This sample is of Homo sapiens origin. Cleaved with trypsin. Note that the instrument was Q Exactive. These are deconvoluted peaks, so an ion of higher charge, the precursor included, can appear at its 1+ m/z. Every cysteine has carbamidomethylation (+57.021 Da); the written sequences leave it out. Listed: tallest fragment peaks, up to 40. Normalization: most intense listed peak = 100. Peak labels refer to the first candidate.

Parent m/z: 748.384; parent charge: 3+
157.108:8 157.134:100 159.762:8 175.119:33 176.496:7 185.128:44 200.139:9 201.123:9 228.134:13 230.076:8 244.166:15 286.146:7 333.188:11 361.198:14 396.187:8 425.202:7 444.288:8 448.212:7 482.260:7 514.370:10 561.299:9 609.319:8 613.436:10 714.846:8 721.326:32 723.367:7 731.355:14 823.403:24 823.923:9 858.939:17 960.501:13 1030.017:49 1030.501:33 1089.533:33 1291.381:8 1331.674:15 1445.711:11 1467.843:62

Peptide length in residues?
Residues: 20.

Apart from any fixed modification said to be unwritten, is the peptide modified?
None to report.

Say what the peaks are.
y1+ +R (175.119); y2+ +W (361.198); y7+ (960.501); y8+ +E (1089.533); y9++ +K (609.319); y10+ +N (1331.674); y11+ +N (1445.711); y11++ (723.367); y14++ +ASI (858.939); y18++ (1030.017); b2+ +AL (185.128); y1-H2O+ (157.108); y11-NH3++ (714.846); b5-H2O+ (396.187); a2+ (157.134); IN-CO internal (200.139); SI internal (201.123); IN internal (228.134); GGD internal (230.076)

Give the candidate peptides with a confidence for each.
ALGGDLASINNKEEQQTIWR [very high, 99%]

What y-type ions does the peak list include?
y1, y2, y7, y8, y9, y10, y11, y14 and y18.

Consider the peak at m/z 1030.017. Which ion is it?
The peak at m/z 1030.017 belongs to y18++, i.e. the last 18 residues (GGDLASINNKEEQQTIWR), charge 2+.